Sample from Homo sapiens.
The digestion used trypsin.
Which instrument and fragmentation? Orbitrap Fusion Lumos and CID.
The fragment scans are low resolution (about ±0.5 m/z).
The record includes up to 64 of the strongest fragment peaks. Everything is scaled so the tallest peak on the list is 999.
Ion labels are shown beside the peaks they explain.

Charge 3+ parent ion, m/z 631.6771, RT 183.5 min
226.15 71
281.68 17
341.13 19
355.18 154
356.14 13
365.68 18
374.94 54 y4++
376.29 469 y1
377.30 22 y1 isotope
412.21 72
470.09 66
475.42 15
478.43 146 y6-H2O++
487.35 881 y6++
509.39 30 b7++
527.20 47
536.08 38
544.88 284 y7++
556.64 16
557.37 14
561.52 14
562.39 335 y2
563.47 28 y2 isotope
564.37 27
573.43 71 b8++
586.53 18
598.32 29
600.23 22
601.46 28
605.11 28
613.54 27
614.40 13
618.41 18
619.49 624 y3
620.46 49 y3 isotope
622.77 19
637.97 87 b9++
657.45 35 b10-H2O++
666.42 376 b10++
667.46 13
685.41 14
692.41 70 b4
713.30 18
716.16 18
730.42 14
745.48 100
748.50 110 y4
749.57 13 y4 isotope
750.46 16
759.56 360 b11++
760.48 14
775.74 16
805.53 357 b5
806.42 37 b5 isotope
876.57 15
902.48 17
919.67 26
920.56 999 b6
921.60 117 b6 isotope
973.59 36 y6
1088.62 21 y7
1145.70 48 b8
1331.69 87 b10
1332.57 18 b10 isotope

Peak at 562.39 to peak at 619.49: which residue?
Between the peaks lies a gap of 57.10, matching glycine (G), for which the residue mass is 57.02.

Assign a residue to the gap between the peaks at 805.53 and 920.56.
Difference 115.03, in line with aspartate (D) (residue mass 115.03).

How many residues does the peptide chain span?
The peptide is 12 residues long.

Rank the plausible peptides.
(+229.16)-LSDFIDPQEGWK(+229.16) [confident, 99%]

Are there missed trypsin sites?
Count: 0.

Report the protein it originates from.
Interleukin-1 receptor-associated kinase 4 (IRAK4, Q9NWZ3), residues 22 to 33.

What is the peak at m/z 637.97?
m/z 637.97 is b9++: the first 9 residues (LSDFIDPQE), charge 2+.